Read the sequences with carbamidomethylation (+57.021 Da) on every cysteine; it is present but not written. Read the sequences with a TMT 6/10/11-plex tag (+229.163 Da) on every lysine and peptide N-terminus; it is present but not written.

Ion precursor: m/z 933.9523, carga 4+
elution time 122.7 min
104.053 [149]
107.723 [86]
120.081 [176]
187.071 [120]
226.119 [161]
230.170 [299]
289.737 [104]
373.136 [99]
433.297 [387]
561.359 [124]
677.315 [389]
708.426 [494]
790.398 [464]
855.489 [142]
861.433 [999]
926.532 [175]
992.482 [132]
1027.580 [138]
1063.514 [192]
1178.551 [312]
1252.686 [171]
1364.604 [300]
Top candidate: ADCTIAMADADLLDMMTGQLNPQTAFFQGK
Confidence in the match: fairly high, 90%
Formula: C155[13C]8H260N38[15N]2O51S4; Calculated monoisotopic mass: 3731.8073 Da; Precursor error: -7.3 ppm; Explained intensity: 97%; Bonds covered: 14 of 29; Protein: Sterol carrier protein 2 (scp2a, Q6P4V5); Species: Danio rerio; Observed mass: 3731.780 Da
Matched peaks: imm. M = 104.05, imm. F = 120.08, int. AD = 187.07, int. PQ = 226.12, whole tag = 230.17, int. ADAD = 373.14, y2 = 433.30, y3 = 561.36, b4 = 677.32, y4 = 708.43, b5 = 790.40, y5 = 855.49, b6 = 861.43, y6 = 926.53, b7 = 992.48, y7 = 1027.58, b8 = 1063.51, b9 = 1178.55, y9 = 1252.69, b11 = 1364.60

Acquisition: Origin (species): Danio rerio. The proteins had been digested by trypsin. Instrument = Q Exactive.